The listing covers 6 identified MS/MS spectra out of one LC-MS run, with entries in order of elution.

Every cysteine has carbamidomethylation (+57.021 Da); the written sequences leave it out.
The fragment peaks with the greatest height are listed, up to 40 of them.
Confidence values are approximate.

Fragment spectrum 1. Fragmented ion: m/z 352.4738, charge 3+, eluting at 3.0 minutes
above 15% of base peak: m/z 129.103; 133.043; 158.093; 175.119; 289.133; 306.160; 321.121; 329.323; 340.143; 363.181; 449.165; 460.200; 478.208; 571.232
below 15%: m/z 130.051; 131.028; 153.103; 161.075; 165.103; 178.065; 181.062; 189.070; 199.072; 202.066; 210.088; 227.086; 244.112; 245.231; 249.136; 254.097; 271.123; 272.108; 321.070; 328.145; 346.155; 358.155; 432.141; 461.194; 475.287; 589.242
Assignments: 175.119 (y1); 306.160 (y2); 363.181 (y3); 478.208 (y4); 289.133 (b2); 449.165 (b3); 158.093 (y1-NH3); 346.155 (y3-NH3); 460.200 (y4-H2O); 589.242 (y5-H2O); 271.123 (b2-H2O); 272.108 (b2-NH3); 432.141 (b3-NH3); 161.075 (int GM-CO); 189.070 (int GM); 321.070 (int CC); 133.043 (imm. C(cam))
Sequences that fit:
#1 KCCEDGMR (confidence 99%)
Mass error: +0.1 ppm
Intensity explained: 61%
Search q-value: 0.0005

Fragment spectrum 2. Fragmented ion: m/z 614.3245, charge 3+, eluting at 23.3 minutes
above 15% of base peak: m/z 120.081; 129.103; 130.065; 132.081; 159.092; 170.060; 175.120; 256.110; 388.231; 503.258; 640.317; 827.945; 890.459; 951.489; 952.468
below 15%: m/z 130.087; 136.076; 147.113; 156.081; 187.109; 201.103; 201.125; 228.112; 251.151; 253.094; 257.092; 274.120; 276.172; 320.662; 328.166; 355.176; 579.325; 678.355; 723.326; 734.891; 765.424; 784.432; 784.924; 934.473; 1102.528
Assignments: 175.120 (y1); 388.231 (y3); 503.258 (y4); 640.317 (y5); 320.662 (y5²⁺); 890.459 (y7); 1102.528 (y9); 678.355 (y11²⁺); 734.891 (y12²⁺); 784.432 (y13²⁺); 827.945 (y14²⁺); 274.120 (b2); 256.110 (b2-H2O); 355.176 (b3-H2O); 934.473 (b8-NH3); 187.109 (int SV); 251.151 (int LH); 253.094 (int HD); 579.325 (int PRPDL); 159.092 (imm. W)
Sequences that fit:
#1 WSVLPRPDLHHDVNR (confidence 99%)
Mass error: +1.3 ppm
Intensity explained: 56%
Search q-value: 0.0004
Protein match: Attractin (ATRN, O75882)
Protein's organism: Homo sapiens

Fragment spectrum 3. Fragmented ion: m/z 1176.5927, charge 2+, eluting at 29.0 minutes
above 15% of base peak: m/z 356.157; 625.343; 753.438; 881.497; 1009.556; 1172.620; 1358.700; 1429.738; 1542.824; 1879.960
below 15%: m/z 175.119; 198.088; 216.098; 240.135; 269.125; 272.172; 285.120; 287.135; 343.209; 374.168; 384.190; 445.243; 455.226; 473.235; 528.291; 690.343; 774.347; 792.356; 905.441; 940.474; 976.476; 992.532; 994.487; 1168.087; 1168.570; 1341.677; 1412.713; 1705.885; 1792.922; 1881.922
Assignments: 175.119 (y1); 272.172 (y2); 343.209 (y3); 528.291 (y5); 625.343 (y6); 753.438 (y7); 881.497 (y8); 1009.556 (y9); 1172.620 (y10); 1358.700 (y11); 1429.738 (y12); 1542.824 (y13); 1705.885 (y14); 1792.922 (y15); 1879.960 (y16); 940.474 (y16²⁺); 287.135 (b3); 374.168 (b4); 473.235 (b5); 994.487 (b10); 1881.922 (b17); 992.532 (y9-NH3); 1341.677 (y11-NH3); 1412.713 (y12-NH3); 269.125 (b3-H2O); 356.157 (b4-H2O); 455.226 (b5-H2O); 792.356 (b8-H2O); 905.441 (b9-H2O); 976.476 (b10-H2O); 445.243 (a5); 1168.087 (precursor-NH3²⁺); 198.088 (int SQ-H2O); 216.098 (int SQ)
Sequences that fit:
#1 ASQSVSSYLAWYQQKPGQAPR (confidence 99%)
Mass error: +2.1 ppm
Intensity explained: 95%
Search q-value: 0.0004

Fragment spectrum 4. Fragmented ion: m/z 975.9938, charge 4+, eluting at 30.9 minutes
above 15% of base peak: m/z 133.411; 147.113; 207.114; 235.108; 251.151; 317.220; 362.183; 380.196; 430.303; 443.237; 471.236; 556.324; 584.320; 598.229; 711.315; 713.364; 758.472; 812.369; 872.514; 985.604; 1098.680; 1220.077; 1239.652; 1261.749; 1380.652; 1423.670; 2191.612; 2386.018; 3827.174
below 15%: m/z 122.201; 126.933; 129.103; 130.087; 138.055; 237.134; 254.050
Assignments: 147.113 (y1); 317.220 (y3); 430.303 (y4); 758.472 (y8); 872.514 (y9); 985.604 (y10); 1098.680 (y11); 1261.749 (y12); 1239.652 (y23²⁺); 235.108 (b2); 471.236 (b4); 584.320 (b5); 713.364 (b6); 1423.670 (b12); 129.103 (y1-H2O); 130.087 (y1-NH3); 207.114 (a2); 443.237 (a4); 556.324 (a5); 237.134 (int VH); 251.151 (int HL); 362.183 (int HLE-H2O); 380.196 (int HLE); 598.229 (int PM(+15.99)SHE); 711.315 (int PM(+15.99)SHEL)
Sequences that fit:
#1 SFVHLEPM(+15.99)SHELPCGHTQTVQAHYILNGGTLLGLK (confidence 90%)
Mass error: +0.3 ppm
Intensity explained: 87%
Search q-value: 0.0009
Protein match: Alpha-2-macroglobulin (A2M, P01023)
Protein's organism: Homo sapiens

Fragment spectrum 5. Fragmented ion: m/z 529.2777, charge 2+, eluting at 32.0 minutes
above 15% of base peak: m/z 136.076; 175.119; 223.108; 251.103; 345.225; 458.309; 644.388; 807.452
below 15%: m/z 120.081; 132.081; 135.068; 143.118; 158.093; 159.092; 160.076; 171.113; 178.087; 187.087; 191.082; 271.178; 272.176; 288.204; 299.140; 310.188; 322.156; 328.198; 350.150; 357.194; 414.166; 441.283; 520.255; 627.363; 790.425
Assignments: 175.119 (y1); 288.204 (y2); 345.225 (y3); 458.309 (y4); 644.388 (y5); 807.452 (y6); 251.103 (b2); 414.166 (b3); 158.093 (y1-NH3); 271.178 (y2-NH3); 328.198 (y3-NH3); 441.283 (y4-NH3); 627.363 (y5-NH3); 790.425 (y6-NH3); 223.108 (a2); 143.118 (int IG-CO); 171.113 (int IG); 322.156 (int YW-CO); 350.150 (int YW); 357.194 (int WIG); 520.255 (int YWIG); 136.076 (imm. Y); 159.092 (imm. W)
Sequences that fit:
#1 SYYWIGIR (confidence 99%)
Mass error: +1.5 ppm
Intensity explained: 90%
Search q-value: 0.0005

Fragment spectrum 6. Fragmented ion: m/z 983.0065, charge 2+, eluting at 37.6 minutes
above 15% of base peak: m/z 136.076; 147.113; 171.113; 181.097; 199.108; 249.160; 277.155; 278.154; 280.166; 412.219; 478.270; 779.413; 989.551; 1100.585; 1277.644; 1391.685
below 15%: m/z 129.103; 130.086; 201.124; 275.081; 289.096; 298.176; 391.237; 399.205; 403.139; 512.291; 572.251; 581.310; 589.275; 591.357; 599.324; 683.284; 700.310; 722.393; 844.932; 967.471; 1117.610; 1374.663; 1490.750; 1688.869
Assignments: 147.113 (y1); 278.154 (y2); 391.237 (y3); 478.270 (y4); 591.357 (y5); 722.393 (y6); 779.413 (y7); 989.551 (y9); 1117.610 (y10); 1277.644 (y11); 1391.685 (y12); 1490.750 (y13); 1688.869 (y15); 844.932 (y15²⁺); 277.155 (b2); 1374.663 (b12); 129.103 (y1-H2O); 130.086 (y1-NH3); 1100.585 (y10-NH3); 249.160 (a2); 171.113 (int LG); 181.097 (int PT-H2O); 199.108 (int PT); 201.124 (int TV); 275.081 (int NC); 280.166 (int PTV-H2O); 289.096 (int CQ); 298.176 (int PTV); 399.205 (int PLGM); 403.139 (int NCQ); 412.219 (int PTVN); 512.291 (int PLGMI); 572.251 (int PTVNC); 599.324 (int PLGMIS); 700.310 (int PTVNCQ); 136.076 (imm. Y)
Sequences that fit:
#1 IYPTVNCQPLGMISLMK (confidence 99%)
Mass error: +2.6 ppm
Intensity explained: 96%
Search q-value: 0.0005
Protein match: Kininogen-1 (KNG1, P01042)
Protein's organism: Homo sapiens

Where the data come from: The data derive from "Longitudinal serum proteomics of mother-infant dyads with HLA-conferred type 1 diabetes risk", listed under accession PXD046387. Biological source: Homo sapiens. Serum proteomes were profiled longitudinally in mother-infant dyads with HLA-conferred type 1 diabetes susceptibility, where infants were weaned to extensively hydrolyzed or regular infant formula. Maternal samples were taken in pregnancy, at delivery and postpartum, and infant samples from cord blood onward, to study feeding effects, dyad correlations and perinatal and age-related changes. Conditions of this sample: material: serum; clinical group: HLA-conferred type 1 diabetes risk. Digested with trypsin. Acquired on Q Exactive HF with HCD.